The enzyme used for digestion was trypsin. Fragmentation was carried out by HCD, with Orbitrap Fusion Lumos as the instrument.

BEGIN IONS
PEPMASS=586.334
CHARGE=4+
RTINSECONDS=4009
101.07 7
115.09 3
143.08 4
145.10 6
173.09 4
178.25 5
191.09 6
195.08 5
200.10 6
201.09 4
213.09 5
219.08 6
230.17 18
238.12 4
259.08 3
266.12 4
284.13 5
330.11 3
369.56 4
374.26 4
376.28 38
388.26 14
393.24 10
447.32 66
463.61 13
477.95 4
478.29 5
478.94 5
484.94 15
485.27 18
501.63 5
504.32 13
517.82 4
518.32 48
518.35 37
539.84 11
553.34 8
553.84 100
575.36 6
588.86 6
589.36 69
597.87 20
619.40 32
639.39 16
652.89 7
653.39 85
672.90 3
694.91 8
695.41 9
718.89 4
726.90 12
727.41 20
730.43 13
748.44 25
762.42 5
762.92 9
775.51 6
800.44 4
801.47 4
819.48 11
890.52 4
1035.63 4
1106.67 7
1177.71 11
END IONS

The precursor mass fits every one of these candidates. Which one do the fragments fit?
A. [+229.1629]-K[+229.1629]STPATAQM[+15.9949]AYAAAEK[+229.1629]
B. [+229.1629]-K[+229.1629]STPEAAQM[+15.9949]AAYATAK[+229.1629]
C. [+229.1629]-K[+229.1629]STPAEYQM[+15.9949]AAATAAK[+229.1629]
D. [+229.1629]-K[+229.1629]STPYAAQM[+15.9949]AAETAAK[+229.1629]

The answer is D, [+229.1629]-K[+229.1629]STPYAAQM[+15.9949]AAETAAK[+229.1629]. Matched fragment ions of the b and y series: 3 for A, 5 for B, 6 for C and 18 for D.

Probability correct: 99%
Annotation: 101.07 (imm. Q); 115.09 (int AA-CO); 143.08 (int AA); 145.10 (int TA-CO); 173.09 (int TA); 191.09 (int M[+15.9949]A-CO); 200.10 (int AQ); 201.09 (int AE); 219.08 (int M[+15.9949]A); 230.17 (intact tag); 376.28 (y1); 388.26 (b3 2+); 447.32 (y2); 518.32 (b5 2+); 518.35 (y3); 553.84 (b6 2+); 589.36 (b7 2+); 619.40 (y4); 653.39 (b8 2+); 726.90 (b9 2+); 727.41 (b9 2+ M+1); 730.43 (y5-H2O); 748.44 (y5); 762.42 (b10 2+); 762.92 (b10 2+ M+1); 775.51 (b3); 801.47 (y6-H2O); 819.48 (y6); 890.52 (y7); 1035.63 (b5); 1106.67 (b6); 1177.71 (b7)